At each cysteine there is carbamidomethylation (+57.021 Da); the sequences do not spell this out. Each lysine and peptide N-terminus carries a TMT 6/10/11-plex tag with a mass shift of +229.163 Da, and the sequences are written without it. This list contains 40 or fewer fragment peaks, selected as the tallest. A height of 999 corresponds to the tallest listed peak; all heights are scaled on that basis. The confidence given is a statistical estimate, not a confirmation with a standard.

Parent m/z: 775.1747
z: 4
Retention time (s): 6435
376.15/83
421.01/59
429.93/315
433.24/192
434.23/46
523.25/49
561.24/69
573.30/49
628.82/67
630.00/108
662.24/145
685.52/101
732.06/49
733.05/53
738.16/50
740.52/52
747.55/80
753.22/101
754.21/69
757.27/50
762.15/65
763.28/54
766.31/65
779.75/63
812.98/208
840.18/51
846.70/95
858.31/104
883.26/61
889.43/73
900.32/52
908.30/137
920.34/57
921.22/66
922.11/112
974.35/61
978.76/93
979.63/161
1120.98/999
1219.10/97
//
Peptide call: IDMNLTDLLGELQRDPWPVTQGK
Confidence in the match: 0.90
Modifications: only the fixed ones; Formula: C132[13C]8H227N33[15N]2O41S; Calculated mass: 3096.6684 Da; Precursor mass error: +0.4 ppm; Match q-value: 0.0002; Protein: Protein transport protein Sec23B (Sec23b, Q9D662); Taxon: Mus musculus; Measured neutral mass: 3096.670 Da; Residues whose order the peaks leave open: I1-L9, G10-R14, P16-W17, P18-V19, T20-Q21
Annotation: 376.15 y1+, 429.93 y6++, 433.24 y2+, 434.23 y2+ iso1, 628.82 y9++, 630.00 b9++, 662.24 y4+, 858.31 y6+, 889.43 a6+, 900.32 b6-NH3+, 920.34 y14++, 978.76 b15++, 1120.98 b17++, 1219.10 b19++

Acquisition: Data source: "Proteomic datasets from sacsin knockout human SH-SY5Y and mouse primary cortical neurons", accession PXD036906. Sample organism: Mus musculus. Digestion was done with trypsin. The fragmentation method was CID. Fragment masses are of low resolution, good to about 0.5 m/z.